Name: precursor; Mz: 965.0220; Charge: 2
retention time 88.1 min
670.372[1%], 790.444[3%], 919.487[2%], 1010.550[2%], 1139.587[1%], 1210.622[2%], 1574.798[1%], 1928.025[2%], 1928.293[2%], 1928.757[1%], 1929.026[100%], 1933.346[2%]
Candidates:
- FSVSGLKAEGPDVAVDLPK 0.60
Measured neutral mass: 1928.029 Da
Annotation: 790.44: b8 | 919.49: b9 | 1010.55: y10 | 1139.59: y11 | 1210.62: y12 | 1929.03: precursor

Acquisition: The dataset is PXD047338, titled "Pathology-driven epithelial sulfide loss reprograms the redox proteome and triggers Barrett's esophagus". The sample comes from Homo sapiens. Conditions of this sample: material: esophageal biopsy. Protease: trypsin. Note that the instrument was timsTOF Pro 2.